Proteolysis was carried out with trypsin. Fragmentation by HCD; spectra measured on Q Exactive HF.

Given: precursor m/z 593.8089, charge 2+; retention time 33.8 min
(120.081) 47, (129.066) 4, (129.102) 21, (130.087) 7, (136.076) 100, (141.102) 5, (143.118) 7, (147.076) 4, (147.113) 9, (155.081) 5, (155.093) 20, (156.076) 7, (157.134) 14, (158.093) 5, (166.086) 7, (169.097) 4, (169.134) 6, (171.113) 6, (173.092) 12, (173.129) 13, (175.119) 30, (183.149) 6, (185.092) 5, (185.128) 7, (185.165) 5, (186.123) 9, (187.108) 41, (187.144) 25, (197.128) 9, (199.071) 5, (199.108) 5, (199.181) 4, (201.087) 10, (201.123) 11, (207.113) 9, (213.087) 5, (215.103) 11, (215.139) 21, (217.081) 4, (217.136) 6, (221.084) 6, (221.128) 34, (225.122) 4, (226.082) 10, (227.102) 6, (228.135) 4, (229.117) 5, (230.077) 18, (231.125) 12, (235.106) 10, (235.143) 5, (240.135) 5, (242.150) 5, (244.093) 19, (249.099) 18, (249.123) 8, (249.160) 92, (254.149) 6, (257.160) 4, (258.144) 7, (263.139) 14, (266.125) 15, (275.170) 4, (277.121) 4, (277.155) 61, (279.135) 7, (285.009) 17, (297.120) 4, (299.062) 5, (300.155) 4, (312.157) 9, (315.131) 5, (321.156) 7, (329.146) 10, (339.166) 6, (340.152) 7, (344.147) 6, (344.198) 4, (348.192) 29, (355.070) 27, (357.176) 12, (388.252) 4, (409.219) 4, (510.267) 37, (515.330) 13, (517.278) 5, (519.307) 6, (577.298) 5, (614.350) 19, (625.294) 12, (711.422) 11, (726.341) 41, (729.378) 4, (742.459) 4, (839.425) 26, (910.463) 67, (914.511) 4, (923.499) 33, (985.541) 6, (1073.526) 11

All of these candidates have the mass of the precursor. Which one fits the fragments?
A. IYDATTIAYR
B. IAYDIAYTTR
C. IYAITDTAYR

C; IYAITDTAYR. The b and y ions that match come to 5 for A, 5 for B and 10 for C.

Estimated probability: 0.99
Interpreted peaks:
| m/z | ion |
|---|---|
| 136.076 | Imm-Y |
| 158.093 | y1-NH3+ |
| 175.119 | y1+ |
| 249.160 | a2+ |
| 277.155 | b2+ |
| 321.156 | y2-NH3+ |
| 348.192 | b3+ |
| 409.219 | y3+ |
| 510.267 | y4+ |
| 625.294 | y5+ |
| 726.341 | y6+ |
| 839.425 | y7+ |
| 910.463 | y8+ |
| 1073.526 | y9+ |